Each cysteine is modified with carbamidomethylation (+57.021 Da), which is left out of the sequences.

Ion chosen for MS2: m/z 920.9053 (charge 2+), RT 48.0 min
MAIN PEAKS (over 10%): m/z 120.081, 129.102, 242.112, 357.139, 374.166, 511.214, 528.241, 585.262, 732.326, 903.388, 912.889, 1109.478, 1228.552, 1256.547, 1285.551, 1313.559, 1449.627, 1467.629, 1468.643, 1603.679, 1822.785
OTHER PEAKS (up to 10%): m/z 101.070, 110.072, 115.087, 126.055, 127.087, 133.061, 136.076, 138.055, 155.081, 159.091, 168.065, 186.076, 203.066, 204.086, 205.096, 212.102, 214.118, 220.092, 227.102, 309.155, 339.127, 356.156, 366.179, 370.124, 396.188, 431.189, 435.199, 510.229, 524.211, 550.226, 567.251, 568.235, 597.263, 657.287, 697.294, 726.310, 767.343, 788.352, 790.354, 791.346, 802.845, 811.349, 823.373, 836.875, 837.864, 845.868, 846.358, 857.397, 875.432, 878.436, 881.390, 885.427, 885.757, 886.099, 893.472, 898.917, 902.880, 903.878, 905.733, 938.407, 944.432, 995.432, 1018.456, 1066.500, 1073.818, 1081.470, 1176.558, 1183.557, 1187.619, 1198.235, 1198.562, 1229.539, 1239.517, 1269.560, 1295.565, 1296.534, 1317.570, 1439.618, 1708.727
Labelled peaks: y1 at 133.061, y2 at 220.092, y4 at 374.166, y5 at 431.189, y6 at 528.241, y7 at 585.262, y8 at 732.326, y9 at 846.358, y10 at 903.388, y15 at 1317.570, b2 at 205.096, b5 at 524.211, b7 at 767.343, b9 at 881.390, b10 at 938.407, b11 at 995.432, b12 at 1109.478, b13 at 1256.547, b14 at 1313.559, b14++ at 657.287, b16 at 1467.629, b18++ at 811.349, b19 at 1708.727, y2-NH3 at 203.066, y4-H2O at 356.156, y4-NH3 at 357.139, y6-H2O at 510.229, y6-NH3 at 511.214, y7-H2O at 567.251, y7-NH3 at 568.235, b13-NH3 at 1239.517, b14-H2O at 1295.565, b14-NH3 at 1296.534, b15-NH3++ at 697.294, b16-H2O at 1449.627, b18-H2O at 1603.679, b18-NH3++ at 802.845, b19-H2O++ at 845.868, a12 at 1081.470, a13 at 1228.552, int. GP-CO at 127.087, int. GP at 155.081, int. GPG at 212.102, int. PGS at 242.112, int. GPGP at 309.155, int. PGPGS at 396.188, Imm-F at 120.081, b16 M+1 at 1468.643
Rank 1: FGFGDSRGGGGNFGPGPGSN [99%]
Mods: none; Monoisotopic mass: 1839.7925 Da; Mass error: +1.9 ppm; Bond coverage: 13 of 19; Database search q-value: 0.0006; From protein: Heterogeneous nuclear ribonucleoproteins A2/B1 (Hnrnpa2b1, O88569); Residues whose order the peaks leave open: F1-G2, F3-D5, S6-R7, P17-G18

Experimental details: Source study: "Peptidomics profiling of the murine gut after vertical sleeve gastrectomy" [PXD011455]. The sample was sourced from Mus musculus. Tissue homogenised in 6M guanidine HCl, proteins precipitated with 80% acetonitrile, HLB micro-elution SPE, reduction and alkylation; nano and normal flow LC-MS/MS on Ultimate 3000 with Q Exactive Plus, data-dependent acquisition, intact peptide search. Sample details: extract: 80% acetonitrile supernatant, HLB solid phase extraction, reduced and alkylated peptides. The peptides were not produced by a protease digestion step.